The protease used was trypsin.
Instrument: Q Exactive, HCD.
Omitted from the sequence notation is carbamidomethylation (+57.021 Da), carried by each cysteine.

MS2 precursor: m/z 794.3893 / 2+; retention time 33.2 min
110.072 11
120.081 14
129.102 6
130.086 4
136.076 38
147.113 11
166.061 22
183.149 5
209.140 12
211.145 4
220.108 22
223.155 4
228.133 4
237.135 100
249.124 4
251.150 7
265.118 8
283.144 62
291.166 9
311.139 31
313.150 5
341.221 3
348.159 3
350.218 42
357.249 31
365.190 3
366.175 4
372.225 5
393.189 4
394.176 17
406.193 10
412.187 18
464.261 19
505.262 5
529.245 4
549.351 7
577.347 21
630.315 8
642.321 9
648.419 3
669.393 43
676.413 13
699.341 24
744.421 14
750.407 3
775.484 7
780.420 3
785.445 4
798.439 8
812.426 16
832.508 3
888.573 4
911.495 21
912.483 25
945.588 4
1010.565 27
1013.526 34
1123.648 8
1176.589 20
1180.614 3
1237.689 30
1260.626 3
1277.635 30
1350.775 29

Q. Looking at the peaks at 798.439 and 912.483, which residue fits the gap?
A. Taking the difference yields 114.044, in agreement with asparagine (N), residue mass 114.043.

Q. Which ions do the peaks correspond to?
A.
147.113 y1
357.249 y3
669.393 y6
798.439 y7
912.483 y8
1013.526 y9
1176.589 y10
1277.635 y11
311.139 b2
412.187 b3
129.102 y1-H2O
130.086 y1-NH3
780.420 y7-H2O
630.315 y11-H2O++
394.176 b3-H2O
283.144 a2
183.149 int(PI-CO)
211.145 int(PI)
249.124 int(FT)
265.118 int(TY)
313.150 int(PSQ)
120.081 F immonium
136.076 Y immonium

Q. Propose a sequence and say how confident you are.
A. YFTYTNEPSQPIK (almost certain)

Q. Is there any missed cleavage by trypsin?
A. No site was missed.

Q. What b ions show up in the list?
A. b2 and b3.